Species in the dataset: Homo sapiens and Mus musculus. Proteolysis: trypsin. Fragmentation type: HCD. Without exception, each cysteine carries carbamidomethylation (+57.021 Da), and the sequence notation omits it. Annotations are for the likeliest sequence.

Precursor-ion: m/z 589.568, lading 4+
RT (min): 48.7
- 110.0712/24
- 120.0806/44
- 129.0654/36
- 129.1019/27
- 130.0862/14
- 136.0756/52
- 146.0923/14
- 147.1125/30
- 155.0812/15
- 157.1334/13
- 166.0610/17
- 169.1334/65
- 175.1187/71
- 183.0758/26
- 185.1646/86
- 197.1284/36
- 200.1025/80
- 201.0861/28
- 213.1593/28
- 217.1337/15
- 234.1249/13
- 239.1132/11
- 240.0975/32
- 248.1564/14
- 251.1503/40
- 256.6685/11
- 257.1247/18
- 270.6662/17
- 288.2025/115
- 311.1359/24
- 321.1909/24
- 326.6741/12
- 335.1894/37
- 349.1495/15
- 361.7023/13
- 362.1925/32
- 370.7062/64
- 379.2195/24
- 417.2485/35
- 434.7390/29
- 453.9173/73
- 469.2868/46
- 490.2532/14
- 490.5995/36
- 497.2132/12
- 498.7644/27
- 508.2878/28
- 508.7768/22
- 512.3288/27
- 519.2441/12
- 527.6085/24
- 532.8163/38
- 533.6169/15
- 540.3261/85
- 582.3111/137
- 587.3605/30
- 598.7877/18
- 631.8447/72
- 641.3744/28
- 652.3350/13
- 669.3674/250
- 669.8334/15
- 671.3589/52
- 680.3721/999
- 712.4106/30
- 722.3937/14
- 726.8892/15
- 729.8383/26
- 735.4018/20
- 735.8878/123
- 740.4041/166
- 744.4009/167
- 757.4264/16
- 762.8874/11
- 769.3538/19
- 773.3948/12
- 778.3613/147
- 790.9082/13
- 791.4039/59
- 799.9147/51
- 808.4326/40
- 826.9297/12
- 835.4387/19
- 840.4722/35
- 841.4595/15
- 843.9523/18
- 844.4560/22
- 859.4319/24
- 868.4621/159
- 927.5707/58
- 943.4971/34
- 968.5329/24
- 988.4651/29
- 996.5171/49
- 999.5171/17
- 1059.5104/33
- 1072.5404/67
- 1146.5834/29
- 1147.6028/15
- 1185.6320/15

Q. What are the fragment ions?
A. 175.1187: y(1) +R | 288.2025: y(2) +L | 417.2485: y(3) +E | 508.7768: y(8)^2+ | 582.3111: y(9)^2+ +F | 631.8447: y(10)^2+ +V | 680.3721: y(11)^2+ +P | 453.9173: y(11)^3+ | 744.4009: y(12)^2+ +Q | 808.4326: y(13)^2+ +Q | 843.9523: y(14)^2+ +A | 469.2868: b(4) | 540.3261: b(5) +A | 270.6662: b(5)^2+ | 669.3674: b(6) +E | 335.1894: b(6)^2+ | 740.4041: b(7) +A | 370.7062: b(7)^2+ | 868.4621: b(8) +Q | 434.7390: b(8)^2+ | 996.5171: b(9) +Q | 498.7644: b(9)^2+ | 999.5171: y(8)-NH3 | 1146.5834: y(9)-NH3 | 735.4018: y(12)-H2O^2+ | 735.8878: y(12)-NH3^2+ | 799.9147: y(13)-NH3^2+ | 835.4387: y(14)-NH3^2+ | 652.3350: b(6)-NH3 | 326.6741: b(6)-NH3^2+ | 722.3937: b(7)-H2O | 361.7023: b(7)-H2O^2+ | 362.1925: b(7)-NH3^2+ | 490.2532: b(9)-NH3^2+ | 512.3288: a(5) | 641.3744: a(6) | 712.4106: a(7) | 840.4722: a(8) | 968.5329: a(9) | 169.1334: internal-PV-CO | 183.0758: internal-AE-H2O | 197.1284: internal-PV | 200.1025: internal-AQ | 201.0861: internal-AE | 257.1247: internal-QQ | 120.0806: immonium F | 844.4560: y(14)^2+ 13C

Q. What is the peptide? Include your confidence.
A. LRAQAEAQQPVFNTLRDELR (confident)

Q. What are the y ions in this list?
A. y1, y2, y3, y8, y9, y10, y11, y12, y13 and y14.